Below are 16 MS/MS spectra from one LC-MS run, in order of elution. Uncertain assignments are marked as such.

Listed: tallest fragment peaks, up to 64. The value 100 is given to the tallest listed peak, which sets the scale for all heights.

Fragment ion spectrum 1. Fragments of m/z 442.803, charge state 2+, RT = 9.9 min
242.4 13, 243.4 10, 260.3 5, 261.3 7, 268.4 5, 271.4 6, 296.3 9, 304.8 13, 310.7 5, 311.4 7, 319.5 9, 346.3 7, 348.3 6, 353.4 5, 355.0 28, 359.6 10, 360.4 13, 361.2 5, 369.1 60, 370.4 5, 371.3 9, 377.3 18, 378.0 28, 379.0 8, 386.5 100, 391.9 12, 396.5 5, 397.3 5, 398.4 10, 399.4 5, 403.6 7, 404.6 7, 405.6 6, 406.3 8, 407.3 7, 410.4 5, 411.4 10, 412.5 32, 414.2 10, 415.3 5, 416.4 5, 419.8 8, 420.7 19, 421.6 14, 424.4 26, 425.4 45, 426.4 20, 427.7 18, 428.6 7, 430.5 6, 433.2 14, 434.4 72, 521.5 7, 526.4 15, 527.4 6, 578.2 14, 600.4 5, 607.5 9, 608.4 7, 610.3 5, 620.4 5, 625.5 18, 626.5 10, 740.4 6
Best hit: KRLKVQL
Certainty: 99%
Also possible: none found
Cleavage: one end was not made by the enzyme
Order not shown by the fragments: K1-R2, Q6-L7
Explained peaks:
260.3  y(2)
370.4  a(3)
398.4  b(3)
526.4  b(4)
527.4  b(4)+i
600.4  y(5)
607.5  b(5)-H2O
625.5  b(5)

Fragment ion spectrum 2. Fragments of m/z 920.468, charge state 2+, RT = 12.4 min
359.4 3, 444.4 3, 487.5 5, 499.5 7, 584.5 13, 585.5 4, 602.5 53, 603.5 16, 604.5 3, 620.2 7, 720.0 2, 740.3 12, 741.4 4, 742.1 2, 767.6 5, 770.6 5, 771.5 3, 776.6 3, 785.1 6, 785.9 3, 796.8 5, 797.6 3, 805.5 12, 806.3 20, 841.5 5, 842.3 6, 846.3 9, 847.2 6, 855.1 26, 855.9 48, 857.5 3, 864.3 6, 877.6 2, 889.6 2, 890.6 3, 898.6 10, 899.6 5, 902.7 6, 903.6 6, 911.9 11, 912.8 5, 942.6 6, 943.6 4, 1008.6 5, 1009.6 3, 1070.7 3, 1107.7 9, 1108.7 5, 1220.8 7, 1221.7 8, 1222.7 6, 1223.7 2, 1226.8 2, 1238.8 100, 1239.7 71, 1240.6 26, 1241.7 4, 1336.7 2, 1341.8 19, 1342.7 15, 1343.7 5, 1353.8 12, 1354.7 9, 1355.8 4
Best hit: SALSKDPNEKRDHMVL
Certainty: 99%
Also possible: none found
Cleavage: one end was not made by the enzyme
Order not shown by the fragments: S1-L3, P7-E9
Explained peaks:
359.4  b(4)
487.5  b(5)
499.5  y(4)
584.5  b(6)-H2O
602.5  b(6)
603.5  b(6)+i
740.3  b(13)^2
770.6  y(6)
771.5  y(6)+i
785.1  y(13)^2
805.5  b(14)^2
855.1  b(15)^2
898.6  y(7)
899.6  y(7)+i
911.9  precursor-H2O^2
942.6  b(9)
943.6  b(9)+i
1070.7  b(10)
1220.8  y(10)-H2O
1221.7  y(10)-NH3
1222.7  y(10)-NH3+i
1226.8  b(11)
1238.8  y(10)
1239.7  y(10)+i
1336.7  y(11)-NH3
1341.8  b(12)
1342.7  b(12)+i
1353.8  y(11)
1354.7  y(11)+i

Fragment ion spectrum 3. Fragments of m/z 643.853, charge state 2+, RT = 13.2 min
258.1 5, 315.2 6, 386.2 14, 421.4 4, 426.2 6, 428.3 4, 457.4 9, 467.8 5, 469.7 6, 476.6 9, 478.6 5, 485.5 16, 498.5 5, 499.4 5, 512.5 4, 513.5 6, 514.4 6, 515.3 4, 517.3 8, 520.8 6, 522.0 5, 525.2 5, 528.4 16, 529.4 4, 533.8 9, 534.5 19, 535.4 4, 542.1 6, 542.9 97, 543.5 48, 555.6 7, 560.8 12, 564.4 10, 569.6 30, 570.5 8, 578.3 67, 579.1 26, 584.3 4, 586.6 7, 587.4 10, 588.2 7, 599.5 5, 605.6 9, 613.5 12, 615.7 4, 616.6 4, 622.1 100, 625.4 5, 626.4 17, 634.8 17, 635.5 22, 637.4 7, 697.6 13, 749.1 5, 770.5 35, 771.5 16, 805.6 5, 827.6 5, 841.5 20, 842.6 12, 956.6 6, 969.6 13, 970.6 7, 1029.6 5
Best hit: TRKAALEAQN[Deamidated]AL
Certainty: 90%
Also possible: TRKAALEAQ[Deamidated]NAL (10%)
Localization is not certain.
Order not shown by the fragments: T1-R2, L6-E7
Explained peaks (best match):
258.1  b(2)
386.2  b(3)
428.3  y(4)-H2O
457.4  b(4)
485.5  b(9)^2
499.4  y(5)-H2O
517.3  y(5)
528.4  b(5)
529.4  b(5)+i
542.9  b(10)^2
578.3  b(11)^2
613.5  a(6)
634.8  precursor-H2O^2
770.5  b(7)
771.5  b(7)+i
841.5  b(8)
842.6  b(8)+i
969.6  b(9)
970.6  b(9)+i
1029.6  y(10)

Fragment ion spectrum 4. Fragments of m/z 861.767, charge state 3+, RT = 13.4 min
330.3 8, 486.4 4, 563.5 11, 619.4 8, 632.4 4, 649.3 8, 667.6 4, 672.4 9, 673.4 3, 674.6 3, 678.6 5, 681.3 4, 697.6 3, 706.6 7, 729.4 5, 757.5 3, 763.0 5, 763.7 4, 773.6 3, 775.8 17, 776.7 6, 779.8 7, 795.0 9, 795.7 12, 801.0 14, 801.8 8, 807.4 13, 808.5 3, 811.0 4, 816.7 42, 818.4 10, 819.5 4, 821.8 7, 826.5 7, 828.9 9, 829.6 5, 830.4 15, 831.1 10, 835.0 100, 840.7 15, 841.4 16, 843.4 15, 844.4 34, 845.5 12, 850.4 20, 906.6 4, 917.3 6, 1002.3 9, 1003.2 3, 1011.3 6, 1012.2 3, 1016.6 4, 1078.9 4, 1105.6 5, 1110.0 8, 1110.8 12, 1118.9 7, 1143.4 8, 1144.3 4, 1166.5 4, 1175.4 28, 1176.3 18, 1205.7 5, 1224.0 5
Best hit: HPIQM[Oxidation]KPADSEKNNAVEDRKLF
Certainty: 99%
Also possible: none found
Cleavage: one end was not made by the enzyme
Order not shown by the fragments: H1-P2, I3-D9, S10-E11, N13-A15, R19-F22
Explained peaks:
330.3  b(3)-H2O
563.5  y(4)
667.6  y(11)^2
678.6  y(5)
775.8  y(13)^2
795.0  b(14)-H2O^2
807.4  y(6)
808.5  y(6)+i
830.4  b(7)-H2O or b(15)-H2O^2
906.6  y(7)
1175.4  y(20)^2
1205.7  y(10)

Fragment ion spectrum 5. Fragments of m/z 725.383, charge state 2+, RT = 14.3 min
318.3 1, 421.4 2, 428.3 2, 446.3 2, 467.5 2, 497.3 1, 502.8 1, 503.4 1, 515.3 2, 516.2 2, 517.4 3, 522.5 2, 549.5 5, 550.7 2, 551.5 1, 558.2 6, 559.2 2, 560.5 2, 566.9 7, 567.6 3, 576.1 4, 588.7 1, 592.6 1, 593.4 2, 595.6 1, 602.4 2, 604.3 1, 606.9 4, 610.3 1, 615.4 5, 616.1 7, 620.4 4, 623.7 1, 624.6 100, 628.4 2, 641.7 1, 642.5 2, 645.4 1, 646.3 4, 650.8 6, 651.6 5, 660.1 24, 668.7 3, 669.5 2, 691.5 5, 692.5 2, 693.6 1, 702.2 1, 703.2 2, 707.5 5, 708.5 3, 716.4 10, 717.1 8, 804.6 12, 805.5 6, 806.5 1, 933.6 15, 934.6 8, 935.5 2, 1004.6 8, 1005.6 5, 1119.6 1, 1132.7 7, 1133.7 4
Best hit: YTRKAALEAQN[Deamidated]AL
Certainty: 95%
Also possible: none found
Order not shown by the fragments: Y1-T2, R3-K4
Explained peaks:
446.3  y(4)
517.4  y(5)
549.5  b(4)
550.7  b(4)+i
593.4  y(11)^2
602.4  b(5)-H2O
620.4  b(5)
624.6  b(11)^2
660.1  b(12)^2
691.5  b(6)
692.5  b(6)+i
716.4  precursor-H2O^2
804.6  b(7)
805.5  b(7)+i
933.6  b(8)
934.6  b(8)+i
1004.6  b(9)
1005.6  b(9)+i
1132.7  b(10)
1133.7  b(10)+i

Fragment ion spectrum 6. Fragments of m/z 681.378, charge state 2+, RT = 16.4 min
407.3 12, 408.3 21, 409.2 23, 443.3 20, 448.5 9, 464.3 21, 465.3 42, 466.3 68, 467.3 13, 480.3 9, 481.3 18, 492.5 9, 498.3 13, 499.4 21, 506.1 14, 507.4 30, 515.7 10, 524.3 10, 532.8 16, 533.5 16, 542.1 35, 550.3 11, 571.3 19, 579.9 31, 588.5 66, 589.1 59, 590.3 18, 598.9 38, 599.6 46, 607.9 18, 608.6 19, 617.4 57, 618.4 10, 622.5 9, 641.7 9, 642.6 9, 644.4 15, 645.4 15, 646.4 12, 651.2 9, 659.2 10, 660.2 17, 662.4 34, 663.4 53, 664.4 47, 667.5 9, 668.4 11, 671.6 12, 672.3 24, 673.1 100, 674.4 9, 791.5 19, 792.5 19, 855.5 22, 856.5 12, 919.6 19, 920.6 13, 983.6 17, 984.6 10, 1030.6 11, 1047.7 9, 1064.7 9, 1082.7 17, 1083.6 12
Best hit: ADKQKNGIKVNF
Certainty: 99%
Also possible: none found
Cleavage: one end was not made by the enzyme
Order not shown by the fragments: A1-D2, N6-I8
Explained peaks:
443.3  b(4)
507.4  y(4)
571.3  b(5)
588.5  y(10)^2
598.9  b(11)^2
667.5  b(6)-H2O
668.4  b(6)-NH3
791.5  y(7)
855.5  b(8)
856.5  b(8)+i
919.6  y(8)
920.6  y(8)+i
983.6  b(9)
984.6  b(9)+i
1030.6  y(9)-NH3
1047.7  y(9)
1064.7  b(10)-H2O
1082.7  b(10)
1083.6  b(10)+i

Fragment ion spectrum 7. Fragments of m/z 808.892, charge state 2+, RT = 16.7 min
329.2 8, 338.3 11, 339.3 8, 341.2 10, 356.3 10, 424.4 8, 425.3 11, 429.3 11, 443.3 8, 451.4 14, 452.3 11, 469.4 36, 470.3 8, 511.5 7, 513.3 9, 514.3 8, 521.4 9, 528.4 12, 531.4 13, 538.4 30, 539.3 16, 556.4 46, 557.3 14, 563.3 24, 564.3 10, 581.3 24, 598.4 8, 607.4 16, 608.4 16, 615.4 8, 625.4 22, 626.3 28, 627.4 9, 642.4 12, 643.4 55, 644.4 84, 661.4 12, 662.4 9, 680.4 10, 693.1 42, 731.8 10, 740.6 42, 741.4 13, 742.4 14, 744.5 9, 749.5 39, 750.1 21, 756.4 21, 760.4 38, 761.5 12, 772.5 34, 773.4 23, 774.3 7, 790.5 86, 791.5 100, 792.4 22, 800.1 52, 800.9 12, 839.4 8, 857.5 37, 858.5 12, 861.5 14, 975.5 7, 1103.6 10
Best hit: AAAASAAQNTPSGTNALT
Certainty: 90%
Also possible: none found
Cleavage: one end was not made by the enzyme
Order not shown by the fragments: A1-A6, P11-T18
Explained peaks:
425.3  b(6)-H2O
443.3  b(6)
625.4  b(8)-NH3
642.4  b(8)
742.4  y(8)-H2O
756.4  b(9)
760.4  y(8)
761.5  y(8)+i
800.1  precursor-H2O^2
839.4  b(10)-H2O
857.5  b(10)
858.5  b(10)+i
861.5  y(9)
975.5  y(10)
1103.6  y(11)

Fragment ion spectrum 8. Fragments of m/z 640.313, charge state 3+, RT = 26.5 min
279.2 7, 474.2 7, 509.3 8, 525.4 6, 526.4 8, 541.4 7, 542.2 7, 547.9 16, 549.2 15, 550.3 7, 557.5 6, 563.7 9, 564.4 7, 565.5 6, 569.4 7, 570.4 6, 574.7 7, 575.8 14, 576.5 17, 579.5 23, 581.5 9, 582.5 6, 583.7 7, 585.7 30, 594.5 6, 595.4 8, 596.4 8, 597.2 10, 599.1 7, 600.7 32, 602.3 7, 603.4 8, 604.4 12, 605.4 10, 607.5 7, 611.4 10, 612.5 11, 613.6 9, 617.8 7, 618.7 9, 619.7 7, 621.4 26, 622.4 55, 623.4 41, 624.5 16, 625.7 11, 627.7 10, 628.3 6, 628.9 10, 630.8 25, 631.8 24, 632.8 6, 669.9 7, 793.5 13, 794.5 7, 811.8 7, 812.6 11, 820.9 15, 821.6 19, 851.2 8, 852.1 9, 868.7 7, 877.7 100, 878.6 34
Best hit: SGPTMRYLRTSQDFLF
Certainty: 15%
Also possible: MM[Oxidation]KSQ[Deamidated]GLVSFKDVAVDF (10%); M[Oxidation]MKSQ[Deamidated]GLVSFKDVAVDF (10%)
Explained peaks (best match):
279.2  y(2)
474.2  b(5)
541.4  y(4)
547.9  b(14)^3
563.7  y(9)^2
793.5  b(7)
794.5  b(7)+i
820.9  b(14)^2
877.7  b(15)^2

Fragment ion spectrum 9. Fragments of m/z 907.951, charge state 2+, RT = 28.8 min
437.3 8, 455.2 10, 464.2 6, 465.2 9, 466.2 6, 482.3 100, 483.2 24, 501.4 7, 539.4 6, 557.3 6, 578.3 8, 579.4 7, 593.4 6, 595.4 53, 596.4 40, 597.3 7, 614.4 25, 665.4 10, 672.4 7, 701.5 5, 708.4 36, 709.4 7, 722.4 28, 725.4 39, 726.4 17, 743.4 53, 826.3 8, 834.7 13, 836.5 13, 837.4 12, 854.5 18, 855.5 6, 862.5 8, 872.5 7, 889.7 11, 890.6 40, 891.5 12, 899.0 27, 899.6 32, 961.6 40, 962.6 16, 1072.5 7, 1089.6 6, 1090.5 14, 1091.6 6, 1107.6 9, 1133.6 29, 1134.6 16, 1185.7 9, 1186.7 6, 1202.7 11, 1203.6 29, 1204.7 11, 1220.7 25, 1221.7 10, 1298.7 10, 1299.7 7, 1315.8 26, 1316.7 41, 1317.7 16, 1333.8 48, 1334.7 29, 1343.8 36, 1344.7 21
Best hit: QQNTPIGDGPVLLPDNH
Certainty: 90%
Also possible: none found
Cleavage: one end was not made by the enzyme
Order not shown by the fragments: Q1-T4, P5-I6, G7-D8, G9-V11, P14-H17
Explained peaks:
455.2  b(4)-NH3
464.2  y(4)-H2O
465.2  y(4)-NH3
482.3  y(4)
483.2  y(4)+i
578.3  y(5)-NH3
595.4  y(5)
665.4  b(6)-NH3
672.4  y(13)^2
708.4  y(6)
709.4  y(6)+i
722.4  b(7)-NH3
836.5  b(8)-H2O
854.5  b(8)
855.5  b(8)+i
899.0  precursor-H2O^2
961.6  y(9)
962.6  y(9)+i
1089.6  b(11)-H2O
1090.5  b(11)-NH3
1091.6  b(11)-NH3+i
1107.6  b(11)
1133.6  y(11)
1134.6  y(11)+i
1202.7  b(12)-H2O
1203.6  b(12)-NH3
1204.7  b(12)-NH3+i
1220.7  b(12)
1221.7  b(12)+i
1315.8  b(13)-H2O
1316.7  b(13)-NH3
1317.7  b(13)-NH3+i
1333.8  b(13)
1334.7  b(13)+i
1343.8  y(13)
1344.7  y(13)+i

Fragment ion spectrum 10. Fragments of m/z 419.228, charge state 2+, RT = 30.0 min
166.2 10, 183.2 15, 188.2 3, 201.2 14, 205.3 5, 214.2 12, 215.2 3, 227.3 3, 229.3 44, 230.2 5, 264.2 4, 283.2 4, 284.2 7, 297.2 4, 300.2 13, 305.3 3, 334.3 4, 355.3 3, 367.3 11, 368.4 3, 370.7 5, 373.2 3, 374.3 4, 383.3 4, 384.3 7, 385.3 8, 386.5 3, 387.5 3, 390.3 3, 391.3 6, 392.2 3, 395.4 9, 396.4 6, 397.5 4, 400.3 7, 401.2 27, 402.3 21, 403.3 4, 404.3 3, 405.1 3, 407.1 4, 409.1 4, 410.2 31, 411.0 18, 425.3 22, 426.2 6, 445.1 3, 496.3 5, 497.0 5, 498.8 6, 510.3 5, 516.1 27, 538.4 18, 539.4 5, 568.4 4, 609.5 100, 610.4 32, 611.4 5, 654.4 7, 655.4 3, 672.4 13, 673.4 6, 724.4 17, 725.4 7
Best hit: LDAIKMF
Certainty: 99%
Also possible: none found
Cleavage: one end was not made by the enzyme
Order not shown by the fragments: none
Explained peaks:
166.2  y(1)
201.2  a(2)
229.3  b(2)
297.2  y(2)
300.2  b(3)
385.3  a(4)
395.4  b(4)-H2O
410.2  precursor-H2O^2
425.3  y(3)
426.2  y(3)+i
538.4  y(4)
539.4  y(4)+i
609.5  y(5)
610.4  y(5)+i
654.4  b(6)-H2O
672.4  b(6)
673.4  b(6)+i
724.4  y(6)
725.4  y(6)+i

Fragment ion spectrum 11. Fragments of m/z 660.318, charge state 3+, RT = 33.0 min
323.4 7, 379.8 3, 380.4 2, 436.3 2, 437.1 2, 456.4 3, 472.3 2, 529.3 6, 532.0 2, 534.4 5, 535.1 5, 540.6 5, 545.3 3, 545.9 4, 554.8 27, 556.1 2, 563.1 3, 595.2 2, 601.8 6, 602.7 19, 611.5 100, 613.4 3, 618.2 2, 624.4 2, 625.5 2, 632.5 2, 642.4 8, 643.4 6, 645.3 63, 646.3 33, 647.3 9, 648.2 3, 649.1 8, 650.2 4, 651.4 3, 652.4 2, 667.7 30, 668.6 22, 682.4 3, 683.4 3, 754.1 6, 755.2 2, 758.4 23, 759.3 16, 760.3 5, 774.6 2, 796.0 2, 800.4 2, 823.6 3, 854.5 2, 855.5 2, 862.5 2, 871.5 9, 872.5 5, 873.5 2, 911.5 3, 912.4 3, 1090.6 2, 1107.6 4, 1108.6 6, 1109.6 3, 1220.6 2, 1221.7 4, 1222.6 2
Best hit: QQN[Deamidated]TPIGDGPVLLPDNHY
Certainty: 45%
Also possible: Q[Deamidated]QNTPIGDGPVLLPDNHY (30%); QQ[Deamidated]NTPIGDGPVLLPDNHY (10%)
Localization is not certain.
Explained peaks (best match):
379.8  y(6)^2
534.4  y(9)^2
554.8  b(11)^2
563.1  y(10)^2
602.7  b(12)-H2O^2
611.5  b(12)^2
645.3  y(5)
646.3  y(5)+i
649.1  y(12)^2
667.7  b(13)^2
683.4  b(6)
754.1  y(14)^2
758.4  y(6)
854.5  y(7)-NH3
855.5  b(8)
871.5  y(7)
872.5  y(7)+i
912.4  b(9)
1090.6  b(11)-H2O
1107.6  y(10)-NH3
1108.6  b(11)
1109.6  b(11)+i
1221.7  b(12)

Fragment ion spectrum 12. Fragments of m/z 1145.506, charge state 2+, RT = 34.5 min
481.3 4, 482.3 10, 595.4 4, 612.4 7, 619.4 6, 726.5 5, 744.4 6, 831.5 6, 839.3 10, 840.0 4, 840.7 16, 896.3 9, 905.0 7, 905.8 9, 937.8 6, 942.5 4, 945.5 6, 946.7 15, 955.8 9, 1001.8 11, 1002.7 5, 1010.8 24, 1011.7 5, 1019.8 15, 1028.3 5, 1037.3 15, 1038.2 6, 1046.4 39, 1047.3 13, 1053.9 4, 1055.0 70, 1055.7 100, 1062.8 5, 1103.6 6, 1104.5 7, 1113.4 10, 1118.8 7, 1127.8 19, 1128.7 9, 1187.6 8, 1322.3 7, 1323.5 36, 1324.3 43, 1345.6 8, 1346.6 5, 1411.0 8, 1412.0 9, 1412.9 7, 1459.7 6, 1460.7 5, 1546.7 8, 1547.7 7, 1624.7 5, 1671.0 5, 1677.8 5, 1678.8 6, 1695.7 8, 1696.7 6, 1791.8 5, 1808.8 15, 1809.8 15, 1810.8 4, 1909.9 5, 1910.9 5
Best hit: N[Deamidated]GGLGSSGLSNGTGSTM[Oxidation]EALTQAY
Certainty: 50%
Also possible: NGGLGSSGLSN[Deamidated]GTGSTM[Oxidation]EALTQAY (5%)
Localization is not certain.
Explained peaks (best match):
482.3  y(4)
595.4  y(5)
726.5  b(9)-H2O
744.4  b(9)
831.5  b(10)
942.5  y(8)
945.5  b(11)
1103.6  b(13)
1113.4  y(10)-NH3
1187.6  y(11)
1345.6  y(13)
1346.6  y(13)+i
1459.7  y(14)
1460.7  y(14)+i
1546.7  y(15)
1547.7  y(15)+i
1624.7  b(18)
1677.8  b(19)-H2O
1678.8  b(19)-NH3
1695.7  b(19)
1696.7  b(19)+i
1791.8  b(20)-NH3
1808.8  b(20)
1809.8  b(20)+i
1909.9  b(21)
1910.9  b(21)+i

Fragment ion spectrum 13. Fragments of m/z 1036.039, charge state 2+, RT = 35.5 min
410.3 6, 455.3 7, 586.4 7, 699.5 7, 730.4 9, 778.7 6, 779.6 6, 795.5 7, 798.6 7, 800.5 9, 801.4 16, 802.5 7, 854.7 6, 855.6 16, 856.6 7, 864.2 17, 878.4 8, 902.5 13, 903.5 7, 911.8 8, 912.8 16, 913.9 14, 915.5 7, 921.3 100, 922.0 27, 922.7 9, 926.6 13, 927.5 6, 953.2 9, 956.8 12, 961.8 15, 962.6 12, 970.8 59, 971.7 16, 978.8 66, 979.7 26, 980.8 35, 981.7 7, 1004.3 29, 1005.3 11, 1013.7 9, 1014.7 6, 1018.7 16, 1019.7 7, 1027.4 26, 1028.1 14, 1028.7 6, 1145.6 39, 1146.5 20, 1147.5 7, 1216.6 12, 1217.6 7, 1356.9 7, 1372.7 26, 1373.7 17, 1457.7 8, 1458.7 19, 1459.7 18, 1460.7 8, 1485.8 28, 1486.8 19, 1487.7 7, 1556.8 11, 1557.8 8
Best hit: N[Deamidated]DSQRQATKDAGVIAGLNVL
Certainty: 80%
Also possible: NDSQRQ[Deamidated]ATKDAGVIAGLNVL (10%); NDSQ[Deamidated]RQATKDAGVIAGLNVL (5%)
Localization is not certain.
Explained peaks (best match):
586.4  y(6)
699.5  y(7)
730.4  b(6)
798.6  y(8)
801.4  b(7)
802.5  b(7)+i
855.6  y(9)
856.6  y(9)+i
902.5  b(8)
903.5  b(8)+i
921.3  y(18)^2 or b(18)^2
926.6  y(10)
927.5  y(10)+i
970.8  b(19)^2
978.8  y(19)^2
1027.4  precursor-H2O^2
1145.6  b(10)
1146.5  b(10)+i
1216.6  b(11)
1217.6  b(11)+i
1372.7  b(13)
1373.7  b(13)+i
1457.7  a(14)
1485.8  b(14)
1486.8  b(14)+i
1556.8  b(15)
1557.8  b(15)+i

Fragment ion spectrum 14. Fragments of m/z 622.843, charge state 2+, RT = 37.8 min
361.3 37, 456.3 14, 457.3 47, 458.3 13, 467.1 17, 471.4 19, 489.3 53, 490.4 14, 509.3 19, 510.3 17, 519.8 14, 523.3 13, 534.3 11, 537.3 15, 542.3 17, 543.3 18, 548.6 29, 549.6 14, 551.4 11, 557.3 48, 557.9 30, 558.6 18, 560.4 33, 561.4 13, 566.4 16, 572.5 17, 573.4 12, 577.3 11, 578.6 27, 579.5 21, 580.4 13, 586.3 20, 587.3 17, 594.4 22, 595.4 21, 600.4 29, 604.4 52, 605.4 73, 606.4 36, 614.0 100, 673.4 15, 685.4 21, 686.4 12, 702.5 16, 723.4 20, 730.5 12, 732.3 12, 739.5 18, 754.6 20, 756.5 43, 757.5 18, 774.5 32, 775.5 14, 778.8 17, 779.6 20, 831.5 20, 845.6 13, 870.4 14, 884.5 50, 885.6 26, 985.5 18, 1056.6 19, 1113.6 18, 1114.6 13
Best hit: TLAGATAGLNVGSL
Certainty: 90%
Also possible: none found
Cleavage: one end was not made by the enzyme
Order not shown by the fragments: T1-A5, G8-L9, V11-S13
Explained peaks:
489.3  y(5)
490.4  y(5)+i
586.3  b(7)
614.0  precursor-H2O^2
730.5  y(8)
756.5  b(9)
757.5  b(9)+i
831.5  y(9)
870.4  b(10)
1113.6  b(13)
1114.6  b(13)+i

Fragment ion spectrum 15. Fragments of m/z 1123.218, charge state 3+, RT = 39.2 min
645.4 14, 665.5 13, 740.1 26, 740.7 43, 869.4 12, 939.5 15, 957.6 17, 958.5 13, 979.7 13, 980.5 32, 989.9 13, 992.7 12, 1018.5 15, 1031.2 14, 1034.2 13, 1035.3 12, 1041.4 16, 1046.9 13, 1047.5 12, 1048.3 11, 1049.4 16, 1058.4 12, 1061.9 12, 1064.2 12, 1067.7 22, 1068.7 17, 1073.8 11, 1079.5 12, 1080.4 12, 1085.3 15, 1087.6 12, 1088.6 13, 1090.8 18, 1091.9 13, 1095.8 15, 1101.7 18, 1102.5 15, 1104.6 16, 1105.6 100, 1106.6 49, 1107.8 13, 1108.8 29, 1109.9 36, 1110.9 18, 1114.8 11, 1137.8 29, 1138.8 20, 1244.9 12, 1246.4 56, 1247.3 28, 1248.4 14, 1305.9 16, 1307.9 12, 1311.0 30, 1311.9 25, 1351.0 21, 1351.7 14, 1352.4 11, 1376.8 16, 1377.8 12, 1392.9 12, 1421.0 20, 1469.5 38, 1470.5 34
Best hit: SIDNPGYEPEVVAVHPGGDTVAIGGVDGNVRLY via the M+1 peak
Certainty: 30%
Also possible: KYHPEM[Oxidation]RFFHWFSKWRKLHRDQEY (20%)
Explained peaks (best match):
992.7  y(9)
1034.2  y(21)^2
1049.4  y(10)
1067.7  b(21)^2
1246.4  y(25)^2
1311.0  y(26)^2
1352.4  b(28)^2
1421.0  y(28)^2
1469.5  y(29)^2

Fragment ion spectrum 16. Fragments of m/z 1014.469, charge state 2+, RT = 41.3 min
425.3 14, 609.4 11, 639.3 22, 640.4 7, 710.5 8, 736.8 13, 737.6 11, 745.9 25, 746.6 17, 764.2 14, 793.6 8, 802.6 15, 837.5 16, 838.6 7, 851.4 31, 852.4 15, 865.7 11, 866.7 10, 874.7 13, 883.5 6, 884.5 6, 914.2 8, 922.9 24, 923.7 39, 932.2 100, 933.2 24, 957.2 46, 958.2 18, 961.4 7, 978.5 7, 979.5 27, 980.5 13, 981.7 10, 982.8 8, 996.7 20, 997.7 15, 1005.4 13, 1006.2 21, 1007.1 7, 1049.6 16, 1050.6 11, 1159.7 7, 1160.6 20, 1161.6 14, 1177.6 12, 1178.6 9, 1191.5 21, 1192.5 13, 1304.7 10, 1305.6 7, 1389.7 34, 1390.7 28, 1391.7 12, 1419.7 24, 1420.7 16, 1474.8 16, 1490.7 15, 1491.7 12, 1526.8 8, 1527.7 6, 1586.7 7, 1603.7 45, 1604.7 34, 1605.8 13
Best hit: N[Deamidated]GTLDHPDQPDLDAIKMF
Certainty: 90%
Also possible: none found
Order not shown by the fragments: G2-D5, P7-D8, P10-D11, K16-M17
Explained peaks:
425.3  y(3)
609.4  y(5)
639.3  b(6)
640.4  b(6)+i
710.5  b(13)^2
745.9  b(14)^2
764.2  y(13)^2
802.6  b(15)^2
837.5  y(7)
838.6  y(7)+i
851.4  b(8)
852.4  b(8)+i
932.2  b(17)^2
957.2  y(17)^2
961.4  b(9)-H2O
979.5  b(9)
980.5  b(9)+i
1005.4  precursor-H2O^2
1049.6  y(9)
1050.6  y(9)+i
1159.7  y(10)-H2O
1160.6  y(10)-NH3
1161.6  y(10)-NH3+i
1177.6  y(10)
1178.6  y(10)+i
1191.5  b(11)
1192.5  b(11)+i
1304.7  b(12)
1305.6  b(12)+i
1389.7  y(12)
1390.7  y(12)+i
1419.7  b(13)
1420.7  b(13)+i
1490.7  b(14)
1491.7  b(14)+i
1526.8  y(13)
1527.7  y(13)+i
1586.7  b(15)-NH3
1603.7  b(15)
1604.7  b(15)+i

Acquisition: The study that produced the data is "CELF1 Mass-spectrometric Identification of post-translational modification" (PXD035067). The sample derives from Homo sapiens. The sample: strain: MCF-10A; material: cells, GFP-CELF1 immunoprecipitate gel band; genotype: overexpression of GFP-tagged wild-type CELF1; extract: chymotrypsin digest. Digest: chymotrypsin. Instrument used: Orbitrap Fusion Lumos. Fragmentation used: CID. The fragment scans are low resolution (about ±0.5 m/z).